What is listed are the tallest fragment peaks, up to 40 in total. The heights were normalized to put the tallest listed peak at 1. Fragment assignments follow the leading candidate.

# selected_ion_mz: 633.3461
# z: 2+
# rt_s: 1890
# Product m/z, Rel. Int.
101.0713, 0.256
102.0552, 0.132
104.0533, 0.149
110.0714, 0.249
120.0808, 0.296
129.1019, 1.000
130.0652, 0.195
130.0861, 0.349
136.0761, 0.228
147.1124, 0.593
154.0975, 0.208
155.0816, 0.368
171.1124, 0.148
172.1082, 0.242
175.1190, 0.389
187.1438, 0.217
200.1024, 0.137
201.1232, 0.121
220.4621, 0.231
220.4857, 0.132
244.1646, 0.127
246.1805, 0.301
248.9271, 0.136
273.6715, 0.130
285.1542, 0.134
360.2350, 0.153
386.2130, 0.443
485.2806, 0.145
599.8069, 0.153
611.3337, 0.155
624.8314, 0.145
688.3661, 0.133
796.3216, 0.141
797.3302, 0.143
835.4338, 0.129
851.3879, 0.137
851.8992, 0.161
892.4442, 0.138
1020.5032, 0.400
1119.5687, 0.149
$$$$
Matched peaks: 147.1124 = y1, 246.1805 = y2, 688.3661 = b6, 835.4338 = b7, 892.4442 = b8, 1020.5032 = b9, 1119.5687 = b10, 129.1019 = y1-H2O, 130.0861 = y1-NH3, 285.1542 = b5-H2O^2, 624.8314 = p-NH3^2, 101.0713 = imm(Q), 102.0552 = imm(E), 120.0808 = imm(F)
Best hit: TRSEITFGQVK (0.99)
Elemental formula: C55H92N16O18
Bonds covered: 5 of 10
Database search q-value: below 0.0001
Neutral mass: 1264.678 Da
Order taken from the database: T1-T6

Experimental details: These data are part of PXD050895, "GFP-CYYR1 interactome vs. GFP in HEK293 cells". Sample species: Homo sapiens. Conditions of this sample: strain: HEK293; material: cell lysate; extract: GFP-Trap affinity pull-down. Proteins were digested with trypsin. MS instrument: Q Exactive HF-X | fragmentation: HCD.